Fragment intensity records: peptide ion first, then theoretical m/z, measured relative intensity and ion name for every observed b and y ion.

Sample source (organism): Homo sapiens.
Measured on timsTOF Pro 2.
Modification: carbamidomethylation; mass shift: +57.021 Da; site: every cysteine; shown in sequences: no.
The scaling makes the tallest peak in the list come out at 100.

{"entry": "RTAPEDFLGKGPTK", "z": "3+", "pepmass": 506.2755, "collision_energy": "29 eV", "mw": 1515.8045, "productMz": [278.1479, 329.1932, 335.6614, 345.2133, 350.7213, 402.2347, 409.1956, 424.2554, 426.2459, 481.7689, 530.3297, 555.2885, 586.8066, 587.3511, 630.3351, 635.3329, 670.3155, 685.8568, 700.4352, 817.3839, 847.5036, 930.4680, 962.5306, 987.4894, 1091.5731, 1115.5844, 1172.6058, 1188.6260], "RelativeIntensity": [40, 36, 25, 22, 23, 14, 30, 18, 6, 18, 43, 45, 21, 65, 14, 26, 100, 6, 35, 29, 20, 15, 24, 33, 13, 13, 17, 12], "label": ["b5(2+)", "b3", "b6(2+)", "y3", "y7(2+)", "y4", "b7(2+)", "y8(2+)", "b4", "y9(2+)", "y5", "b5", "b11(2+)", "y6", "y12(2+)", "b12(2+)", "b6", "b13(2+)", "y7", "b7", "y8", "b8", "y9", "b9", "y10", "b10", "b11", "y11"]}

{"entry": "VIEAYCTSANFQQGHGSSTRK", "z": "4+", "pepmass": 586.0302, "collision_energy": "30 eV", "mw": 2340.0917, "productMz": [213.1598, 303.2139, 342.2024, 413.2395, 415.2174, 479.2467, 491.2936, 543.2759, 576.3028, 578.3256, 616.8102, 635.3471, 673.8316, 709.3502, 736.3334, 752.8662, 772.4060, 803.3900, 829.4275, 837.3811, 882.3939, 883.4054, 924.4131, 957.4861, 964.9370, 995.4503, 1000.4556, 1064.9769, 1085.5447, 1109.4932, 1232.6130, 1256.5616, 1346.6560], "RelativeIntensity": [18, 16, 17, 19, 22, 21, 8, 62, 38, 13, 28, 25, 100, 39, 2, 37, 42, 45, 19, 18, 11, 33, 13, 12, 12, 7, 4, 10, 12, 15, 15, 17, 11], "label": ["b2", "y2", "b3", "b4", "y8(2+)", "y9(2+)", "y4", "y10(2+)", "b5", "y5", "y11(2+)", "y6", "y12(2+)", "y13(2+)", "b6", "y14(2+)", "y7", "y15(2+)", "y8", "b7", "b16(2+)", "y16(2+)", "b8", "y9", "y17(2+)", "b9", "y18(2+)", "y19(2+)", "y10", "b10", "y11", "b11", "y12"]}

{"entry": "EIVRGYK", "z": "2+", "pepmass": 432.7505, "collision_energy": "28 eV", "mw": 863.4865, "productMz": [310.1761, 367.1976, 498.3035, 523.2987, 555.3250, 622.3671, 718.3882, 735.4512], "RelativeIntensity": [100, 49, 62, 40, 62, 32, 80, 53], "label": ["y2", "y3", "b4", "y4", "b5", "y5", "b6", "y6"]}